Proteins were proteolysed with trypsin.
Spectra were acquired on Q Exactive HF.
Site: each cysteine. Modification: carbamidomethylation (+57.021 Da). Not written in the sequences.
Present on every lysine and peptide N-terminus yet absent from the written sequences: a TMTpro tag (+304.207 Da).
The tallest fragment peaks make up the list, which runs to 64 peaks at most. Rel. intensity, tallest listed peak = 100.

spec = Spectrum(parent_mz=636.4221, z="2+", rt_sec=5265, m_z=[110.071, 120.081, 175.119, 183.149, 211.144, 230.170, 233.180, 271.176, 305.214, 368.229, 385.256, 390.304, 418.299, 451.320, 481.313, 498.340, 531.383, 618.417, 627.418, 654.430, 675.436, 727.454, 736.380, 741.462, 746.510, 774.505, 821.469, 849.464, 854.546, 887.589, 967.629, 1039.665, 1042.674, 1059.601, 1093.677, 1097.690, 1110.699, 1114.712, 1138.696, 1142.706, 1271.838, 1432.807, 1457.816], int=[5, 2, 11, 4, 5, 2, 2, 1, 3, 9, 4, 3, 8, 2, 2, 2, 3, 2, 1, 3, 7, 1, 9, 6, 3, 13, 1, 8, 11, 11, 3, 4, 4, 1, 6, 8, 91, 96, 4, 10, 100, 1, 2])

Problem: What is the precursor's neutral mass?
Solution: 1270.830 Da, found by subtracting 1.00728 from the m/z and multiplying the difference by 2.

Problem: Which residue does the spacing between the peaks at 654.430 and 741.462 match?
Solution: They sit 87.032 apart, and that matches serine (S) (residue mass 87.032).

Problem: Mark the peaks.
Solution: 175.119 is y1, 385.256 is y3, 498.340 is y4, 654.430 is y6, 741.462 is y7, 854.546 is y8, 418.299 is b1, 531.383 is b2, 618.417 is b3, 675.436 is b4, 774.505 is b5, 887.589 is b6, 271.176 is y2-NH3, 368.229 is y3-NH3, 481.313 is y4-NH3, 390.304 is a1, 746.510 is a5, 627.418 is prec-H2O^2+, 1271.838 is prec, 305.214 is cleaved tag

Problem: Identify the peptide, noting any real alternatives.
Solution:
* LLSGVLPLR 0.99

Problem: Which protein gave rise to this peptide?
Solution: Spectrin repeat containing nuclear envelope protein 1 (Syne1, A0ABK0LEP2), residues 6335 to 6343 (not unique: other genes encoding it, 1).

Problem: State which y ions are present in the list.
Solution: y1, y3, y4, y6, y7 and y8.

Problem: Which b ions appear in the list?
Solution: b1, b2, b3, b4, b5 and b6.

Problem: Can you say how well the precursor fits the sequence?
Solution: m/z calculated: 636.4222. Resulting error: -0.1 ppm.